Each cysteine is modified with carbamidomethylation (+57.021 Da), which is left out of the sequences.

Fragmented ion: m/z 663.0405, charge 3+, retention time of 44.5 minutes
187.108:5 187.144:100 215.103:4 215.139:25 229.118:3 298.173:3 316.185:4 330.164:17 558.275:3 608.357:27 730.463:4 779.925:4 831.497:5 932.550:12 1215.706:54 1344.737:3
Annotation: y4 = 730.463, y5 +T = 831.497, y6 +T = 932.550, y9 +PSV = 1215.706, y9++ = 608.357, y10 +E = 1344.737, y12++ +DV = 779.925, b2 +TI = 215.139, b3 +T = 316.185, b3-H2O = 298.173, a2 = 187.144, SV internal = 187.108, DV internal = 215.103, LD internal = 229.118, TLD internal = 330.164
Potential peptides: {"TITLDVEPSVTTK[+114.0429]K[+114.0429]VK": 0.85, "something else": 0.15}
PTMs: a diglycine remnant of ubiquitin on K13 and a diglycine remnant of ubiquitin on K14 | Molecular formula: C86H151N23O30 | Precursor mass error: -0.0 ppm | Explained intensity: 99% | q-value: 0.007 | Species: Mus musculus | Order not shown by the fragments: T1-I2, D5-V6, P8-V10, K13-K16

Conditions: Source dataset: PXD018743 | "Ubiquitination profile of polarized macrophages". The sample is from Mus musculus. Experimental condition: material: macrophages; treatment: vehicle (PBS); extract: K-ε-GG ubiquitin remnant peptide enrichment. The digestion used trypsin. The measurements used Q Exactive as the mass spectrometer and HCD for fragmentation.